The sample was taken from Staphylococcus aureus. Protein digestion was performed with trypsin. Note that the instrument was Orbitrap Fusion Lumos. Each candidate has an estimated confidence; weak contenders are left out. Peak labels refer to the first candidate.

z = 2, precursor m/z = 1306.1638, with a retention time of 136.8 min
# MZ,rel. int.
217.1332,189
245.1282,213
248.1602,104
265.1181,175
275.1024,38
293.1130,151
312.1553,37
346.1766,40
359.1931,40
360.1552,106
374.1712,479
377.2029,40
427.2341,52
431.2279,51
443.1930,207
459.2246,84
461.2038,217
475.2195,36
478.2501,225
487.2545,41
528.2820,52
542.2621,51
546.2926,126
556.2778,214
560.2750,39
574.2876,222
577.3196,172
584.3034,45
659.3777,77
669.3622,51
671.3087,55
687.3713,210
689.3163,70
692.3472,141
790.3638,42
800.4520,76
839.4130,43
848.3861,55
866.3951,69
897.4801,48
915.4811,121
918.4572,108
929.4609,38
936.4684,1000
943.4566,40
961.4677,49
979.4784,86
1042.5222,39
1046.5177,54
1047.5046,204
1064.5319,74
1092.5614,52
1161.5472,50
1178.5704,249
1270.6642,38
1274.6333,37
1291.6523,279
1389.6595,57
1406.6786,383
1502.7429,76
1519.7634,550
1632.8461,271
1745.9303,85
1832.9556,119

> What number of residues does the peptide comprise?
22 amino acid residues.

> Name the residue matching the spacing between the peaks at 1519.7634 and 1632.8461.
The two peaks differ by 113.0827; this matches leucine or isoleucine (L/I), residue mass 113.0841.

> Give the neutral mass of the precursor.
2610.313 Da = 2 × (m/z − 1.00728).

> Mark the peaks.
248.16,y2
377.20,y3
478.25,y4
577.32,y5
692.35,y6
839.41,y7
936.47,y8
1064.53,y9
1178.57,y10
1291.65,y11
1406.68,y12
1519.76,y13
1632.85,y14
1745.93,y15
1832.96,y16
293.11,b2
866.40,b7
979.48,b8
1092.56,b9
359.19,y3-H2O
918.46,y8-H2O
1046.52,y9-H2O
1047.50,y9-NH3
1161.55,y10-NH3
1274.63,y11-NH3
1389.66,y12-NH3
1502.74,y13-NH3
275.10,b2-H2O
848.39,b7-H2O
961.47,b8-H2O
265.12,a2
217.13,internal-PF-CO
245.13,internal-PF
360.16,internal-PFD
374.17,internal-PFE
459.22,internal-PFDV
461.20,internal-PFES
487.25,internal-LPFE
560.28,internal-PFDVT
574.29,internal-PFESL
687.37,internal-PFESLI
689.32,internal-PFDVTE

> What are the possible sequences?
EYLPFESLILDLNQPFDVTETK - 99%

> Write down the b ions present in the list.
b2, b7, b8 and b9.

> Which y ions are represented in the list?
y2, y3, y4, y5, y6, y7, y8, y9, y10, y11, y12, y13, y14, y15 and y16.

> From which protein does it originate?
Small ribosomal subunit protein uS9 (rpsI, P66645), residues 37 to 58.